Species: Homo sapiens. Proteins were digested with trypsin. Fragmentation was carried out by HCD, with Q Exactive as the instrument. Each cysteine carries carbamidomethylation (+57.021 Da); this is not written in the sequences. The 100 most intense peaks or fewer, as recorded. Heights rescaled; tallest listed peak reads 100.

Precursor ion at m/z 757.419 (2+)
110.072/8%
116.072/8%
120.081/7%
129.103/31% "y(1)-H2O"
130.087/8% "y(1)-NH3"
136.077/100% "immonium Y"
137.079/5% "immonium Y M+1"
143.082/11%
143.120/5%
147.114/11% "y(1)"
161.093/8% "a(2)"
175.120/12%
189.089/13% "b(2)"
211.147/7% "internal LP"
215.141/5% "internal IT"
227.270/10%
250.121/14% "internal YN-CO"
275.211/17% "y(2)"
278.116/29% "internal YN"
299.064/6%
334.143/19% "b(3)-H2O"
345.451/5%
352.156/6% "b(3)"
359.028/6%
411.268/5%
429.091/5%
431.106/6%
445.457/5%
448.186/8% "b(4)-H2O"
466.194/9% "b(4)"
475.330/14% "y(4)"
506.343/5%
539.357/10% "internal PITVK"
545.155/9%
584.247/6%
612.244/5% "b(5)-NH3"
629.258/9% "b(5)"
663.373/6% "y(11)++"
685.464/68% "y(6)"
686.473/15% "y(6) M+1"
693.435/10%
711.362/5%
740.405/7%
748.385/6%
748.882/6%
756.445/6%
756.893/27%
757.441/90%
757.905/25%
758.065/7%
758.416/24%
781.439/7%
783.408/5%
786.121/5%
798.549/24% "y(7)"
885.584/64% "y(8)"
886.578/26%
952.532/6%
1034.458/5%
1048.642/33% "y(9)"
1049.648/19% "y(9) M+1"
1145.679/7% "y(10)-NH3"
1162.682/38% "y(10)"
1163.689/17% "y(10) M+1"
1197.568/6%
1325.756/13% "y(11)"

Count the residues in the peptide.
13 amino acid residues.

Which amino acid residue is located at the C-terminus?
K = lysine.

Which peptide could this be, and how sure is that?
STYNYSLPITVKK, very high

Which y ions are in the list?
y1, y2, y4, y6, y7, y8, y9, y10 and y11.

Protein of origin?
General transcription factor 3C polypeptide 5 (GTF3C5, Q9Y5Q8), residues 343 to 355.

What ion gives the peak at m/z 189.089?
m/z 189.089 = b(2); the first 2 residues (ST), charge 1+.

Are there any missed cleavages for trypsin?
1, on the C-terminal side of K12.